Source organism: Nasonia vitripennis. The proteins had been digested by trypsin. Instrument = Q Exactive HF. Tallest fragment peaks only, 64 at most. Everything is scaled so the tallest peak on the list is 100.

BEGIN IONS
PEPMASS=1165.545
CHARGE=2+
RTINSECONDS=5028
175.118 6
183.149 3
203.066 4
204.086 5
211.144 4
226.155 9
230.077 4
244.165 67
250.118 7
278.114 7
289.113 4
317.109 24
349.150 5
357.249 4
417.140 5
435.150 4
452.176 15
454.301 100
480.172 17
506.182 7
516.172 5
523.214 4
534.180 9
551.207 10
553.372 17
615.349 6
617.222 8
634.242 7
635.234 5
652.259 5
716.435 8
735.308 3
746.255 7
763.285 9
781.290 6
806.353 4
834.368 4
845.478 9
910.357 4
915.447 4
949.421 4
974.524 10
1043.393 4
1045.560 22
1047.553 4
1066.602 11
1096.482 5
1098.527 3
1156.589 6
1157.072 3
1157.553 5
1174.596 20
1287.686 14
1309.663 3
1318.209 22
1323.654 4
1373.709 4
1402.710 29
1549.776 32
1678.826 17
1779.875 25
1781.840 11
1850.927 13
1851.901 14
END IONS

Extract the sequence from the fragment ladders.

With a charge of 2+, the precursor at m/z 1165.545 amounts to 2329.075 Da as a neutral molecule.

We read the y series from the C-terminus, starting from water plus a proton (19.018):
y2 244.165: +225.147 = maybe K + P; order not shown
y3 357.249: +113.084 = L/I
y4 454.301: +97.052 = P
y5 553.372: +99.071 = V
y6 716.435: +163.063 = Y
y7 845.478: +129.043 = E
y8 974.524: +129.046 = E
y9 1045.560: +71.036 = A
y10 1174.596: +129.036 = E
y11 1287.686: +113.090 = L/I
y12 1402.710: +115.024 = D
y13 1549.776: +147.066 = F
y14 1678.826: +129.050 = E
y15 1779.875: +101.049 = T
y16 1850.927: +71.052 = A
Subtracting the last y ion from MH+: 479.16 = a gap (residues unknown)

The b series is read from the N-terminus and starts from a proton (1.007):
b2 203.066: +202.059 = maybe A + M, or D + S; order not shown
b3 317.109: +114.043 = N
b4 480.172: +163.063 = Y
b5 551.207: +71.035 = A
b6 652.259: +101.052 = T
b7 781.290: +129.031 = E
b9 1043.393: +262.103 = maybe D + F; order not shown

From these steps alone: (202.059 Da)NYATEFDLEAEEYVPL(225.147 Da). L = Leu or Ile.

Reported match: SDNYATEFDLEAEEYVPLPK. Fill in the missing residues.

202.059: SD, 202.059 by calculation
225.147: PK, 225.148 by calculation
Its calculated mass is 2329.064 Da, and the precursor gives 2329.075.

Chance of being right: 99%
Assigned peaks: 244.165 = y2 +PK, 357.249 = y3 +L, 454.301 = y4 +P, 553.372 = y5 +V, 716.435 = y6 +Y, 845.478 = y7 +E, 974.524 = y8 +E, 1045.560 = y9 +A, 1174.596 = y10 +E, 1287.686 = y11 +L, 1402.710 = y12 +D, 1549.776 = y13 +F, 1678.826 = y14 +E, 1779.875 = y15 +T, 1850.927 = y16 +A, 203.066 = b2 +SD, 317.109 = b3 +N, 480.172 = b4 +Y, 551.207 = b5 +A, 652.259 = b6 +T, 781.290 = b7 +E, 1043.393 = b9 +FD, 226.155 = y2-H2O, 1156.589 = y10-H2O, 534.180 = b5-NH3, 634.242 = b6-H2O, 635.234 = b6-NH3, 763.285 = b7-H2O, 910.357 = b8-H2O, 289.113 = a3, 452.176 = a4, 523.214 = a5, 183.149 = internal PL-CO, 211.144 = internal PL, 230.077 = internal DN, 250.118 = internal NY-CO, 278.114 = internal NY, 349.150 = internal NYA